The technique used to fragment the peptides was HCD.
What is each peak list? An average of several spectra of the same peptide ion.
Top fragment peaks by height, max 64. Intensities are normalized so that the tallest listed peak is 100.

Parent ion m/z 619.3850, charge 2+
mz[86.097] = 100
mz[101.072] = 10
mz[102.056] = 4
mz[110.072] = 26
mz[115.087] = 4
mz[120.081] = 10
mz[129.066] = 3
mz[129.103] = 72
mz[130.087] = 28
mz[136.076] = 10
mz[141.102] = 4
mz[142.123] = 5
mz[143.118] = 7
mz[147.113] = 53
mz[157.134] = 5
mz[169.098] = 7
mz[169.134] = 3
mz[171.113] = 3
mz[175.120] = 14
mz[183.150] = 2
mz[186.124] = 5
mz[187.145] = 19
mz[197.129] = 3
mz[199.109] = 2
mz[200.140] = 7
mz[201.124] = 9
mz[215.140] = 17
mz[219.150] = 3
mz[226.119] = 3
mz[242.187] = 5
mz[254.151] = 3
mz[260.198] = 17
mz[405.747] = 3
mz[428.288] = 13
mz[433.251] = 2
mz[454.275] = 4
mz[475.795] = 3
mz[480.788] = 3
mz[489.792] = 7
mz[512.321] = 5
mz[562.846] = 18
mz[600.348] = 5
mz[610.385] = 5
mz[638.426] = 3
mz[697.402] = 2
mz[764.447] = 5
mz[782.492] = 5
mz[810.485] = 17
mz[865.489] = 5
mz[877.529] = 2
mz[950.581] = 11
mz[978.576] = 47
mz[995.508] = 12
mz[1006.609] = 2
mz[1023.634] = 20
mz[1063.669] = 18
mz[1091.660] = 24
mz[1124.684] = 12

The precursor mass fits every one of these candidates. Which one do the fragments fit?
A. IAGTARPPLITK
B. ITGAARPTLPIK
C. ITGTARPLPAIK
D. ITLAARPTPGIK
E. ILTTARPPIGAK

C, ITGTARPLPAIK.

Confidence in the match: high
Annotation:
147.113  y1
260.198  y2
428.288  y4
638.426  y6
1023.634  y10
512.321  y10++
1124.684  y11
562.846  y11++
215.140  b2
600.348  b6
697.402  b7
810.485  b8
405.747  b8++
454.275  b9++
978.576  b10
489.792  b10++
1091.660  b11
129.103  y1-H2O
130.087  y1-NH3
242.187  y2-H2O
1006.609  y10-NH3
197.129  b2-H2O
254.151  b3-H2O
480.788  b10-H2O++
187.145  a2
782.492  a8
950.581  a10
1063.669  a11
610.385  prec-H2O++
141.102  int PA-CO
169.098  int PA
86.097  imm L/I